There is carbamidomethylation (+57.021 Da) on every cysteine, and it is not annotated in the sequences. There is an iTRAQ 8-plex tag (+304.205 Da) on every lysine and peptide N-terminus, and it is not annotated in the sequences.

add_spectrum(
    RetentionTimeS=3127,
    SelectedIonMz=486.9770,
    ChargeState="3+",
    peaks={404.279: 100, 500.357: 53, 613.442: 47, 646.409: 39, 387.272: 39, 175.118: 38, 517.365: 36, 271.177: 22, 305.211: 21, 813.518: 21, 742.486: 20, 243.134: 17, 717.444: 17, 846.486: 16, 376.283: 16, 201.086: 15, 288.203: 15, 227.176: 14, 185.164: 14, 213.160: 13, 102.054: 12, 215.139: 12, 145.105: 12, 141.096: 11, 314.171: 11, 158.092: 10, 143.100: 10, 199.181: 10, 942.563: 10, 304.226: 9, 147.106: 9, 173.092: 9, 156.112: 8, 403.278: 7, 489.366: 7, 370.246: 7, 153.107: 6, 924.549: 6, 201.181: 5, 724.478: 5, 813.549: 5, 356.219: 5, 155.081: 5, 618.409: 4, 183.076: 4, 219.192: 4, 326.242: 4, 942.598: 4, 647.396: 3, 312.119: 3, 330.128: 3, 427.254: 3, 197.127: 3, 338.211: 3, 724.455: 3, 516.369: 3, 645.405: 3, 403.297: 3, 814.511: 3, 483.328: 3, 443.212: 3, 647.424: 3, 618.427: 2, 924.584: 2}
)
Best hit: VLEAELLVLR
Assignment confidence: 99%
Close rivals: none in contention
Modifications: only the fixed ones
Precursor mass error: -2.2 ppm
Bonds covered: 9 of 9
Protein: Neurofilament light polypeptide (NEFL, A0ABI7YWN3)
Measured neutral mass: 1457.909 Da
Residues whose order the peaks leave open: none
Fragment matches: 102.054 E immonium | 158.092 y1-17 | 173.092 int EA-28 | 175.118 y1 | 183.076 int EA-18 | 185.164 int LV-28 | 199.181 int LL-28 | 201.086 int EA | 213.160 int LV | 215.139 int LE-28 | 227.176 int LL | 243.134 int LE | 271.177 y2-17 | 288.203 y2 | 305.211 tag ion | 312.119 int EAE-18 | 314.171 int LEA | 326.242 int LLV | 330.128 int EAE | 356.219 int ELL | 370.246 y3-17 | 376.283 a1 | 387.272 y3 | 404.279 b1 | 427.254 int AELL | 443.212 int LEAE | 483.328 y4-17 | 489.366 a2 | 500.357 y4 | 517.365 b2 | 613.442 y5 | 618.409 a3 | 646.409 b3 | 717.444 b4 | 724.478 y6-18 | 742.486 y6 | 813.518 y7 | 846.486 b5 | 924.549 y8-18 | 942.563 y8

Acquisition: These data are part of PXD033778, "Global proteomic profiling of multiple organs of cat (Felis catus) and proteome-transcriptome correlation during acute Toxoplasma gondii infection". The sample was prepared from Felis catus. Conditions of this sample: time: 7 days post-infection. Peptides were generated by digestion with trypsin. Acquisition instrument: TripleTOF 5600.